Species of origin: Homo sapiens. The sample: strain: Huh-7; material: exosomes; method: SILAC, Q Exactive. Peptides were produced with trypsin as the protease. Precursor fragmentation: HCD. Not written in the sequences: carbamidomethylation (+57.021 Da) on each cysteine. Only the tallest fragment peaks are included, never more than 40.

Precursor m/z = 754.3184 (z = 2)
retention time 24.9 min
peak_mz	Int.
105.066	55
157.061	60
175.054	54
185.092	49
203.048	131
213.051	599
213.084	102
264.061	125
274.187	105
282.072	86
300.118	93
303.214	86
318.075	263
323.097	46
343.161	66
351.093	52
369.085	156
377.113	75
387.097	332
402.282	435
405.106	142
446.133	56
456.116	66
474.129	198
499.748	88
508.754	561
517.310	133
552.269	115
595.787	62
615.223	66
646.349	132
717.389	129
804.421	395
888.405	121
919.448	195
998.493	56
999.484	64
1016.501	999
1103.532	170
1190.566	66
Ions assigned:
y2 +RK: 303.214
y3 +V: 402.282
y4 +D: 517.310
y5 +E: 646.349
y6 +A: 717.389
y7 +S: 804.421
y8 +D: 919.448
y9 +P: 1016.501
y9^2: 508.754
y10 +S: 1103.532
y10^2: 552.269
y11 +S: 1190.566
y11^2: 595.787
b1 +(+42.01)-C: 203.048
b2 +D: 318.075
b3 +S: 405.106
y9-H2O: 998.493
y9-H2O^2: 499.748
b3-H2O: 387.097
b4-H2O: 474.129
a1: 175.054
a3: 377.113
internal SP: 185.092
internal SPD: 300.118
internal PDSAED: 615.223
Ranked matches:
- (+42.01)-CDSSPDSAEDVRK [99%]
Explained intensity: 74% | Protein: Alpha-2-HS-glycoprotein (AHSG, P02765) | Protein positions: 132-144 | Species: Homo sapiens | Precursor neutral mass: 1506.622 Da | Order not fixed by the main ion series: R12-K13